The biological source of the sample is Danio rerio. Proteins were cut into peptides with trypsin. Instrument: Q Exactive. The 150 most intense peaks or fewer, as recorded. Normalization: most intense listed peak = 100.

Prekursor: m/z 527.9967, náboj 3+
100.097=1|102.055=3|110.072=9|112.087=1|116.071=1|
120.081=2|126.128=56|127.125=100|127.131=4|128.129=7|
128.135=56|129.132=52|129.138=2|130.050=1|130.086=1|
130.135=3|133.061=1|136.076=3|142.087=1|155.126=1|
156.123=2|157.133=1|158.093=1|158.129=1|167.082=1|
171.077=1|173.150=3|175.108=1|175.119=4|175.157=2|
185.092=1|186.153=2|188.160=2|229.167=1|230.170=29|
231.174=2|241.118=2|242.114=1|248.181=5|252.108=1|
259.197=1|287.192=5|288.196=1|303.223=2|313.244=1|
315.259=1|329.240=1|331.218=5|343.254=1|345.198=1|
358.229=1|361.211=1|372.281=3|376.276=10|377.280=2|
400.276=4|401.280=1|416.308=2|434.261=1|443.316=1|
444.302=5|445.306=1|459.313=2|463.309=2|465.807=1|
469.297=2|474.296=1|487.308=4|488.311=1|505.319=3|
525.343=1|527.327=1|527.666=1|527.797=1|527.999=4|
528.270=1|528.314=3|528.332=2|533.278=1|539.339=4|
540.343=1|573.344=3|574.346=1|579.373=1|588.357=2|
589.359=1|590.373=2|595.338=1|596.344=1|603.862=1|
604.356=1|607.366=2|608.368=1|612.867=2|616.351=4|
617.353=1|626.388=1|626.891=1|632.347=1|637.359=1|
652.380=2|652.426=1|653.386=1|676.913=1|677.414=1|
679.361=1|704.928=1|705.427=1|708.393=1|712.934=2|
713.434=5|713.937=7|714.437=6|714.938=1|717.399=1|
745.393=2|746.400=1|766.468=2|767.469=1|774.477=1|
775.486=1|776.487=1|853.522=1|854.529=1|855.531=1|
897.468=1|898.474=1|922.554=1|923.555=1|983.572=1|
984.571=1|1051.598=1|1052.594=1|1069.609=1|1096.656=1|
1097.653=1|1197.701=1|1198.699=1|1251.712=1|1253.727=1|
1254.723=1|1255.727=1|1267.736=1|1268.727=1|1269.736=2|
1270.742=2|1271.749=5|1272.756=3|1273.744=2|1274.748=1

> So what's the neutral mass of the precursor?
In daltons, 1580.968, from (m/z − 1.00728) × 3.

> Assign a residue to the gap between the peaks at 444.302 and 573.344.
The interval measures 129.042 and matches glutamate (E), residue mass 129.043.

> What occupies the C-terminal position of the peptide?
Lysine, written K.

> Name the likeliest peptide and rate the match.
(+229.16)-TIEK(+229.16)FEK(+229.16)
Certainty: almost certain, 99%

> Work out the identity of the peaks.
376.276 [y_1] | 505.319 [y_2] | 626.388 [y_6(2+)] | 331.218 [b_1] | 444.302 [b_2] | 573.344 [b_3] | 465.807 [b_4(2+)] | 539.339 [b_5(2+)] | 603.862 [b_6(2+)] | 487.308 [y_2-H2O] | 303.223 [a_1] | 416.308 [a_2] | 527.999 [parent(3+)] | 102.055 [immonium E] | 120.081 [immonium F] | 230.170 [intact tag] | 126.128 [tag reporter] | 127.125 [tag reporter] | 127.131 [tag reporter] | 128.129 [tag reporter] | 128.135 [tag reporter] | 129.132 [tag reporter] | 129.138 [tag reporter] | 130.135 [tag reporter] | 231.174 [intact tag+i] | 377.280 [y_1+i] | 445.306 [b_2+i] | 488.311 [y_2-H2O+i] | 528.332 [parent(3+)+i] | 574.346 [b_3+i] | 626.891 [y_6(2+)+i]

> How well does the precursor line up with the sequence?
The mass error is -4.0 ppm, as the calculated m/z is 527.9988.